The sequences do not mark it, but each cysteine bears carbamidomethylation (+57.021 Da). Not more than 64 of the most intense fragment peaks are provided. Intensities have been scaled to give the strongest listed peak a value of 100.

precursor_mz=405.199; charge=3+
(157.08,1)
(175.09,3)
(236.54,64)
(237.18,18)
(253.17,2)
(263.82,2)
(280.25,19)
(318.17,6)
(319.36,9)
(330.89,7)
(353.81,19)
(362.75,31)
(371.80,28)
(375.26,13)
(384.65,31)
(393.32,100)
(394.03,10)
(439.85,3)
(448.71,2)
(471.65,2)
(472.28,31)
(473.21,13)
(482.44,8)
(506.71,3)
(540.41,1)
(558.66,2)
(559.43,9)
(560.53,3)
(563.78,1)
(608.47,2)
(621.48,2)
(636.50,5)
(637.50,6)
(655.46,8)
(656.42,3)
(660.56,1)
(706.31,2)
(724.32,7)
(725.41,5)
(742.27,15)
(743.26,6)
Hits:
#1 SDHTLTSPGGGGK | confident, 99%
Elemental formula: C49H80N16O20
Calculated mass: 1212.5735 Da
Share of listed intensity explained: 56%
Bonds covered: 5 of 12
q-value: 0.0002
Fragment assignments:
y6++	236.54
y6+	472.28
b7-H2O++	362.75
b7++	371.80
y7++	280.25
b7+	742.27
y6+ 13C	473.21
y5+	375.26
y7+	559.43
b6-H2O++	319.36
b6+	655.46
y8++	330.89
b7-H2O+	724.32
b7+ 13C	743.26
y4+	318.17
b9-H2O++	439.85
y7+ 13C	560.53
b6+ 13C	656.42
a2+	175.09
b9++	448.71

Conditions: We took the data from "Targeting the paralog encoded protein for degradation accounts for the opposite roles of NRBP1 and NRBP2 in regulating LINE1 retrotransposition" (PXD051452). This sample is of Homo sapiens origin. Experimental condition: strain: MCF-7; material: cells; extract: immunoprecipitate, in-gel trypsin digest. Cleaved with trypsin. Fragments were measured at unit resolution, so match them within 0.5 m/z.